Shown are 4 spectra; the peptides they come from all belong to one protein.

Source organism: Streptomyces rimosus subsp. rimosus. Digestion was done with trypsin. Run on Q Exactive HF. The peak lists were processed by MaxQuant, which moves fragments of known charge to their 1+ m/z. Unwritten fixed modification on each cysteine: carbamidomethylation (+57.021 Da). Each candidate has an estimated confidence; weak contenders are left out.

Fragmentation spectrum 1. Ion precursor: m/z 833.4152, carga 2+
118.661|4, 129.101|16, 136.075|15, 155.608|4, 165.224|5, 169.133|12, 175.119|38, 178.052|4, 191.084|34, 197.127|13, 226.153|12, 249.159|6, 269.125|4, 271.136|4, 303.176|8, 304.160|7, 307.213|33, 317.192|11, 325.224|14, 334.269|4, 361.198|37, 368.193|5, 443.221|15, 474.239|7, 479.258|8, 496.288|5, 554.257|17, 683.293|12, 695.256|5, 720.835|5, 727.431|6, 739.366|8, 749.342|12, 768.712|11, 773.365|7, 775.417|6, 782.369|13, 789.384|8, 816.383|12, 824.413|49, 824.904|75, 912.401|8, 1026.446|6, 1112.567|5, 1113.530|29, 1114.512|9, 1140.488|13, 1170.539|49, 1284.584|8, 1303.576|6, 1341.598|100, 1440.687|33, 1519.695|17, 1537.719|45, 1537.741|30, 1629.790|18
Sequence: KPVGNGPYAVESYER
Chance of being right: 99%
Next best: none close
Peak labels: y1 (175.119); y2 (304.160); y4 (554.257); y5 (683.293); y6 (782.369); y9 (1113.530); y10 (1170.539); y11 (1284.584); y12 (1341.598); y13 (1440.687); y13++ (720.835); y14 (1537.719); b2 (226.153); b3 (325.224); b5 (496.288); b11 (1112.567); y14-H2O (1519.695); b3-H2O (307.213); b5-NH3 (479.258); parent-H2O++ (824.413); parent-NH3++ (824.904); int(PV-CO) (169.133); int(PV) (197.127); int(NGP) (269.125); int(PVGN) (368.193); Y immonium (136.075)

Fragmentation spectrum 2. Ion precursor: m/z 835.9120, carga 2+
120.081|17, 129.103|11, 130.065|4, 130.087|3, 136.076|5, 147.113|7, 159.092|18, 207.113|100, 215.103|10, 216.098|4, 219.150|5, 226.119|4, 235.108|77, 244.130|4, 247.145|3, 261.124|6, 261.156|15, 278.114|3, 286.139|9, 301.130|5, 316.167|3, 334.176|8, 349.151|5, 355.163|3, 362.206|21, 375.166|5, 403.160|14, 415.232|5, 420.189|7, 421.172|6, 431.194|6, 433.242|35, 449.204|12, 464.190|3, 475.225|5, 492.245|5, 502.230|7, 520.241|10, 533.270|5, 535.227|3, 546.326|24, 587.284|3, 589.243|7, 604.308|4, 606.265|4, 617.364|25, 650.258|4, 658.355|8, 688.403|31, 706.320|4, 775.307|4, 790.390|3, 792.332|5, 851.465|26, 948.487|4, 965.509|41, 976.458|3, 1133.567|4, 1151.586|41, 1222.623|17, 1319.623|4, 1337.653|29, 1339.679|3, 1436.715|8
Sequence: SFVDAWNYAALATNK
Chance of being right: 99%
Next best: none close
Peak labels: y1 (147.113); y2 (261.156); y3 (362.206); y4 (433.242); y5 (546.326); y6 (617.364); y7 (688.403); y8 (851.465); y9 (965.509); y10 (1151.586); y11 (1222.623); y12 (1337.653); y13 (1436.715); b2 (235.108); b3 (334.176); b4 (449.204); b5 (520.241); b6 (706.320); y1-H2O (129.103); y1-NH3 (130.087); y2-NH3 (244.130); y4-H2O (415.232); y9-NH3 (948.487); y10-H2O (1133.567); b3-H2O (316.167); b4-H2O (431.194); b5-H2O (502.230); a2 (207.113); a5 (492.245); int(VD) (215.103); int(TN) (216.098); int(FV-CO) (219.150); int(FV) (247.145); int(NY) (278.114); int(VDA) (286.139); int(WN) (301.130); int(NYA) (349.151); int(NYAA) (420.189); F immonium (120.081); Y immonium (136.076); W immonium (159.092)

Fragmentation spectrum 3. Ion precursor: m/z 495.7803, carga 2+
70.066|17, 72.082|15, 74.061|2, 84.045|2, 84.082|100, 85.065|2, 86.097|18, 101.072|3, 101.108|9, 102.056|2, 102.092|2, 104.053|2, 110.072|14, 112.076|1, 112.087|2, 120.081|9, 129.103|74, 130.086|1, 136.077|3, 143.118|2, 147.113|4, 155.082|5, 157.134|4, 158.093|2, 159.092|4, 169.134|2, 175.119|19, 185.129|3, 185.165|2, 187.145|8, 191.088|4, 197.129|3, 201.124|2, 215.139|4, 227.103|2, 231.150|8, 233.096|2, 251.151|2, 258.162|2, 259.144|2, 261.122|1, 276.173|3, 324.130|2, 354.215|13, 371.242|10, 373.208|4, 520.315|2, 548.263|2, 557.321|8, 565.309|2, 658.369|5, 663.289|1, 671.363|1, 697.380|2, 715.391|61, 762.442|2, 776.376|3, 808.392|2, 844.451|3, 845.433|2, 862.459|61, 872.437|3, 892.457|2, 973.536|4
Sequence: KFGTWPVR
Chance of being right: 99%
Next best: none close
Peak labels: y1 (175.119); y3 (371.242); y4 (557.321); y5 (658.369); y6 (715.391); y7 (862.459); b2 (276.173); y1-NH3 (158.093); y3-NH3 (354.215); y6-H2O (697.380); y7-H2O (844.451); y7-NH3 (845.433); b2-H2O (258.162); b2-NH3 (259.144); a1 (101.108); int(PV-CO) (169.134); int(PV) (197.129); P immonium (70.066); V immonium (72.082); T immonium (74.061); K-NH3 immonium (84.082); R-NH3 immonium (112.087); F immonium (120.081); W immonium (159.092)

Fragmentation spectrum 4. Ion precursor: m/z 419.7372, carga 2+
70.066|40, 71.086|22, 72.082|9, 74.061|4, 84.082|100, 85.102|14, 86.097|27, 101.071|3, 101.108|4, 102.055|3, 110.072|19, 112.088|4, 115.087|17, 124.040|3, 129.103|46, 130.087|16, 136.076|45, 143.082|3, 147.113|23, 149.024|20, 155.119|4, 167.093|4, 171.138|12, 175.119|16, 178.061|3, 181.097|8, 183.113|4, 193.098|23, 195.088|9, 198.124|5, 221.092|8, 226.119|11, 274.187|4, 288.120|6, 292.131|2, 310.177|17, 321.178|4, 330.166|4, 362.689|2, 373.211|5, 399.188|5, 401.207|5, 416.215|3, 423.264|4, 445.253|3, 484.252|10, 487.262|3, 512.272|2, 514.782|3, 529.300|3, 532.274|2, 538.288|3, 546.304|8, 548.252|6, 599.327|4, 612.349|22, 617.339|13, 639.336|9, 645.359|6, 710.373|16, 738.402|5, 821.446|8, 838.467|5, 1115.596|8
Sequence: KATDIYK
Chance of being right: 99%
Next best: none close
Peak labels: y1 (147.113); y2 (310.177); y3 (423.264); y4 (538.288); y5 (639.336); y6 (710.373); b4 (416.215); b5 (529.300); y1-H2O (129.103); y1-NH3 (130.087); b2-NH3 (183.113); b4-NH3 (399.188); b5-NH3 (512.272); a1 (101.108); parent (838.467); int(ATD) (288.120); int(TDI) (330.166); int(ATDI) (401.207); T immonium (74.061); K-NH3 immonium (84.082); L/I immonium (86.097); Y immonium (136.076)

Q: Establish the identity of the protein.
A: Oligopeptide-binding protein OppA (oppA2, A0ABY3YZP0).

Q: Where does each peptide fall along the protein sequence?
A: SFVDAWNYAALATNK (115-129), KFGTWPVR (175-182), KPVGNGPYAVESYER (205-219), KATDIYK (488-494).

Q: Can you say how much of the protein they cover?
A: covered=45; length=542 residues; coverage=8%